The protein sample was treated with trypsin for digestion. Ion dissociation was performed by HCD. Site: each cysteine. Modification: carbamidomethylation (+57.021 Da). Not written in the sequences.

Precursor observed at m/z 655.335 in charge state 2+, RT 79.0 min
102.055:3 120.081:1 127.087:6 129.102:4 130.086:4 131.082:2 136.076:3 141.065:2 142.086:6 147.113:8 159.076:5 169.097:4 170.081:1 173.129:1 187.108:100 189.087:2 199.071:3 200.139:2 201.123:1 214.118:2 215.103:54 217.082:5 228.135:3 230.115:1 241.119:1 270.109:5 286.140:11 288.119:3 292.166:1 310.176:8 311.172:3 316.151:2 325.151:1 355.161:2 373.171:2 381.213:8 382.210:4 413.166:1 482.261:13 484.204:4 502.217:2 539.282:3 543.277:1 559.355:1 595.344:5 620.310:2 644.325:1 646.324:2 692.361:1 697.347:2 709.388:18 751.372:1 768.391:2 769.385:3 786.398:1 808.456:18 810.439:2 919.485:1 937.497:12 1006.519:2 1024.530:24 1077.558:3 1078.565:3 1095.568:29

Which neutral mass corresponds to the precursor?
1308.655 Da, where the mass equals 2 times (m/z − 1.00728).

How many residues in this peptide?
12 amino acid residues.

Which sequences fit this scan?
1. DVASEVNLTAYK 0.99

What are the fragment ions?
102.055: imm E
129.102: y1-H2O
130.086: y1-NH3
131.082: int(AS-CO)
136.076: imm Y
141.065: int(AS-H2O)
147.113: y1
159.076: int(AS)
187.108: a2
189.087: int(SE-CO)
199.071: int(SE-H2O)
200.139: int(NL-CO)
214.118: int(VN)
215.103: b2
217.082: int(SE)
228.135: int(NL)
270.109: int(ASE-H2O)
286.140: b3
288.119: int(ASE)
292.166: y2-H2O
310.176: y2
316.151: int(SEV)
355.161: b4-H2O
373.171: b4
381.213: y3
482.261: y4
484.204: b5-H2O
502.217: b5
539.282: y10-H2O^2+
595.344: y5
646.324: precursor-H2O^2+
692.361: y6-NH3
709.388: y6
808.456: y7
919.485: y8-H2O
937.497: y8
1006.519: y9-H2O
1024.530: y9
1077.558: y10-H2O
1078.565: y10-H2O 13C
1095.568: y10

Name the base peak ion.
m/z 187.108: a2, the first 2 residues (DV), charge 1+, minus CO.